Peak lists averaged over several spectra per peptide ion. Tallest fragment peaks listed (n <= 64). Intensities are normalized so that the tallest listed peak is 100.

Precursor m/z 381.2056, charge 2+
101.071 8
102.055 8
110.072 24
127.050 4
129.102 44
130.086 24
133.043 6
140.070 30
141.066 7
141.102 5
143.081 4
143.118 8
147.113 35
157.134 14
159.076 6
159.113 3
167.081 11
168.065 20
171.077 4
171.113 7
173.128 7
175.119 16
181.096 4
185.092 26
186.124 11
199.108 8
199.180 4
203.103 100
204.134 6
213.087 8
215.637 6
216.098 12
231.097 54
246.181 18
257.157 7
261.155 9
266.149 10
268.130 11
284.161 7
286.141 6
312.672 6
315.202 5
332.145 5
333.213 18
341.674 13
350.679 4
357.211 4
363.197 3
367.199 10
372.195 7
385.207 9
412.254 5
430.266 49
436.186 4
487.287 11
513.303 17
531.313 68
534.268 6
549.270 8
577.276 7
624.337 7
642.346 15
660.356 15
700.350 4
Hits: {"TETPSVK": 0.99}
Theoretical neutral mass: 760.3967 Da; Explained intensity: 66%; Taxon: Escherichia coli; Order taken from the database: none
Assignments: 102.055 = immonium E, 129.102 = y1-H2O, 130.086 = y1-NH3, 147.113 = y1, 167.081 = internal PS-H2O, 171.113 = internal TP-CO, 181.096 = internal TP-H2O, 185.092 = internal PS, 199.108 = internal TP, 203.103 = a2, 213.087 = b2-H2O, 215.637 = y4^2, 231.097 = b2, 246.181 = y2, 257.157 = y5-H2O^2, 266.149 = internal PSV-H2O, 268.130 = internal TPS-H2O, 284.161 = internal PSV, 286.141 = internal TPS, 315.202 = y3-H2O, 332.145 = b3, 333.213 = y3, 385.207 = internal TPSV, 412.254 = y4-H2O, 430.266 = y4, 513.303 = y5-H2O, 531.313 = y5, 642.346 = y6-H2O, 660.356 = y6

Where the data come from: Species of origin: Escherichia coli. Note that fragmentation was by HCD.